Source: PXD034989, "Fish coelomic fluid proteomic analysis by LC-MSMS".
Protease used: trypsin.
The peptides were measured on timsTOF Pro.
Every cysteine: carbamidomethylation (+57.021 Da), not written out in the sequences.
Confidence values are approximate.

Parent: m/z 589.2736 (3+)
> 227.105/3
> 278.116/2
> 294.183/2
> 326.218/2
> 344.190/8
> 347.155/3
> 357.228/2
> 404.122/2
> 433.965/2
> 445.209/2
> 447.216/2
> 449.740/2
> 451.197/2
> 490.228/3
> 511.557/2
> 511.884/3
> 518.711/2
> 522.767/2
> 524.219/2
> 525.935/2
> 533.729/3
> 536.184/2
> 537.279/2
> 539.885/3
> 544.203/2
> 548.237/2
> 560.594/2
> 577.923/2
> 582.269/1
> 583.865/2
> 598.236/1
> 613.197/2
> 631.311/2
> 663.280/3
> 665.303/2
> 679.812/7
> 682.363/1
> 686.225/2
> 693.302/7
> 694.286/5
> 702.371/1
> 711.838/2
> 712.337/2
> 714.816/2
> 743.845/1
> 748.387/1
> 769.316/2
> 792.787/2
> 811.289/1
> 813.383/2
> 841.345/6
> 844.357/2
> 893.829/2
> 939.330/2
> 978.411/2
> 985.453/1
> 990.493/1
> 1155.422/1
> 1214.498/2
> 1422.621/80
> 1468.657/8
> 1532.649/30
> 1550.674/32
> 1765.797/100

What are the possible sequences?
SKQPIM(ox)SHFGGEGCSK
Confidence: confident, 99%

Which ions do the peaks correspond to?
y_4 (451.197); y_7 (694.286); y_8 (841.345); y_9 (978.411); y_12^2 (663.280); y_13 (1422.621); y_14 (1550.674); b_3 (344.190); b_14 (1532.649); y_10-H2O^2 (524.219); y_11-NH3^2 (598.236); b_14-CH4SO (1468.657); prec (1765.797); int(GEGC) (404.122); int(PIM(ox)S) (445.209); int(PIM(ox)SH) (582.269)

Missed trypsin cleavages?
The sequence shows 1: after K2.

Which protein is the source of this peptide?
trypsin (CFI, A0A673W3Y2, Salmo trutta), residues 163 to 178.

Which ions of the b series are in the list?
b3 and b14.

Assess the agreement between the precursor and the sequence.
The m/z calculates to 589.2714, so the error is +3.8 ppm.